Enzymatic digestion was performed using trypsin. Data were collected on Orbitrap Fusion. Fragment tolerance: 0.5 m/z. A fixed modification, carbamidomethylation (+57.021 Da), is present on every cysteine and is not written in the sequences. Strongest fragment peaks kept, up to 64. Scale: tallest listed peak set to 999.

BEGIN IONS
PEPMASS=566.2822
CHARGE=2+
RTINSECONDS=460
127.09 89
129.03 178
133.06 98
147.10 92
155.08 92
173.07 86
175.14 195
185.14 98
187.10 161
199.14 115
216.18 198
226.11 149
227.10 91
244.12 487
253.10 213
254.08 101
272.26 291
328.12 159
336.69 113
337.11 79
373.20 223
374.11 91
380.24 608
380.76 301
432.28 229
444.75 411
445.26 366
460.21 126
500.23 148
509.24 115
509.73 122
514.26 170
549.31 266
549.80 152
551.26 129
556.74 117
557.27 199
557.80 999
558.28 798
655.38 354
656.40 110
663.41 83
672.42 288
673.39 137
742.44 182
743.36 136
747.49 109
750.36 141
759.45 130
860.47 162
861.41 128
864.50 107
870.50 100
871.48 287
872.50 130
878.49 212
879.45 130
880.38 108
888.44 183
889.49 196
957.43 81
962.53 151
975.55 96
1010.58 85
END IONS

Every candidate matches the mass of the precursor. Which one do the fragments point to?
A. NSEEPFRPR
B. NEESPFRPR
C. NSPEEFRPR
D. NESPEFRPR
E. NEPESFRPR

B
A count of matched b and y ions gives 9 for A, 15 for B, 6 for C, 9 for D and 9 for E.

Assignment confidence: 99%
Assignments:
y1	175.14
a2	216.18
b2-H2O	226.11
b2	244.12
y2	272.26
y5++	336.69
b3	373.20
y6++	380.24
y7++	444.75
b4	460.21
y5-NH3	655.38
y5-NH3 isotope	656.40
y5	672.42
y5 isotope	673.39
y6-NH3	742.44
y6	759.45
b7	860.47
y7-H2O	870.50
y7-NH3	871.48
y7-NH3 isotope	872.50
y7	888.44
b8	957.43